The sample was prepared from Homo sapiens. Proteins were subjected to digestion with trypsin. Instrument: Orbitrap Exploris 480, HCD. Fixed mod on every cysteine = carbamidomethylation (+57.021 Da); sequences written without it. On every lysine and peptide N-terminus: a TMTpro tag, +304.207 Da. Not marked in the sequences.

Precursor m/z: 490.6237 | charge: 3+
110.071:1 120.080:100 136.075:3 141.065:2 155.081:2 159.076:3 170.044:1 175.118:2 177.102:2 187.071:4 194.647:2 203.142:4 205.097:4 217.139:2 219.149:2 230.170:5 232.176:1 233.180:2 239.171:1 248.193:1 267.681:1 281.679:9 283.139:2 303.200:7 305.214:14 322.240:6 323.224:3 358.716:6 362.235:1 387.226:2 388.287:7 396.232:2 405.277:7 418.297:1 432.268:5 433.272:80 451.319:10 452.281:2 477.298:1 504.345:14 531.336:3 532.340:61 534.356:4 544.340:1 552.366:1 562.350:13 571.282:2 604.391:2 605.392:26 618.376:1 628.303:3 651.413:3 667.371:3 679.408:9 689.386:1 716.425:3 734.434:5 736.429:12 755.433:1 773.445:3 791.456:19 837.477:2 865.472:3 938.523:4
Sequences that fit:
1. QVFGEAT[-18.0106]K [highly likely, 85%]
PTMs: dehydration on T7 | Elemental formula: C55[13C]14H110N12[15N]4O18 | Precursor error: -2.9 ppm | Protein's organism: Homo sapiens | Neutral mass: 1468.849 Da | Order taken from the database: none
Ions assigned: 451.319: y1+ | 534.356: y2+ | 267.681: y2++ | 605.392: y3+ | 303.200: y3++ | 734.434: y4+ | 791.456: y5+ | 396.232: y5++ | 938.523: y6+ | 433.272: b1+ | 532.340: b2+ | 679.408: b3+ | 736.429: b4+ | 865.472: b5+ | 716.425: y4-H2O+ | 358.716: y4-H2O++ | 773.445: y5-H2O+ | 387.226: y5-H2O++ | 405.277: a1+ | 504.345: a2+ | 651.413: a3+ | 837.477: a5+ | 155.081: int AT[-18.0106] | 159.076: int GE-CO | 177.102: int FG-CO | 187.071: int GE | 205.097: int FG | 120.080: immonium F | 305.214: whole tag